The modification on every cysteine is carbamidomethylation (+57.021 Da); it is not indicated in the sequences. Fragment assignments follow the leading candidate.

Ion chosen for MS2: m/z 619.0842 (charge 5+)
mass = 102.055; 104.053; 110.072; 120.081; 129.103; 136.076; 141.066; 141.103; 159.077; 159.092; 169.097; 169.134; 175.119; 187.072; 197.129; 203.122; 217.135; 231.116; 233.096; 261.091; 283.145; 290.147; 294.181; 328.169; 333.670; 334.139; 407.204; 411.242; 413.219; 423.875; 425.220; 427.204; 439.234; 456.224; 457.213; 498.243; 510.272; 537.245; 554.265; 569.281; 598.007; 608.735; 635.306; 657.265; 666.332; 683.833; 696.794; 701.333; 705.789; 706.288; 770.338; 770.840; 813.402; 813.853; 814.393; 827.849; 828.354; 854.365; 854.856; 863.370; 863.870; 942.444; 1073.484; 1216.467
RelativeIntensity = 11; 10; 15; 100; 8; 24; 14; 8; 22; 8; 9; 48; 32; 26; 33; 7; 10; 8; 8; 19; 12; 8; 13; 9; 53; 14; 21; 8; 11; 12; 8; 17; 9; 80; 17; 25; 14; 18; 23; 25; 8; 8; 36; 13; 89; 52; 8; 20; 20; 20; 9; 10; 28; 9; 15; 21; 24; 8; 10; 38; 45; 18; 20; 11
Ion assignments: 175.119 (y1 +R) | 290.147 (y2 +D) | 427.204 (y3 +H) | 498.243 (y4 +A) | 569.281 (y5 +A) | 666.332 (y6 +P) | 333.670 (y6++) | 813.402 (y7 +F) | 407.204 (y7++) | 942.444 (y8 +E) | 1073.484 (y9 +M) | 537.245 (y9++) | 635.306 (y11++ +PV) | 423.875 (y11+++) | 683.833 (y12++ +P) | 456.224 (y12+++) | 187.072 (b2 +GE) | 334.139 (b3 +F) | 1216.467 (b10) | 608.735 (b10++) | 657.265 (b11++ +P) | 705.789 (b12++ +P) | 827.849 (b14++ +PF) | 863.370 (b15++ +A) | 854.365 (b15-H2O++) | 854.856 (b15-NH3++) | 159.077 (a2) | 141.103 (int. AP-CO) | 169.097 (int. AP) | 169.134 (int. PV-CO) | 197.129 (int. PV) | 203.122 (int. VM-CO) | 231.116 (int. VM) | 233.096 (int. ME-CO) | 261.091 (int. ME) | 294.181 (int. PPV) | 328.169 (int. PVM) | 413.219 (int. PPFA) | 425.220 (int. PPVM) | 439.234 (int. PPPF) | 457.213 (int. PVME) | 510.272 (int. PPPFA) | 554.265 (int. PPVME) | 701.333 (int. PPVMEF) | 102.055 (immonium E) | 104.053 (immonium M) | 110.072 (immonium H) | 120.081 (immonium F) | 136.076 (immonium Y) | 706.288 (b12++ iso1) | 828.354 (b14++ iso1) | 863.870 (b15++ iso1)
Interpretation: GEFYSENHHN[+0.9840]PPPFAPPVMEFPAAHDR, probability 50%; alternatively GEFYSEN[+0.9840]HHNPPPFAPPVMEFPAAHDR, probability 45%
Protein: Bactericidal permeability-increasing protein (BPI, P17213)
Protein positions: 257-283
Organism: Homo sapiens
Measured neutral mass: 3090.385 Da

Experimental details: Species sampled: Homo sapiens. The peptides come from proteins digested with trypsin. Which fragmentation method? HCD.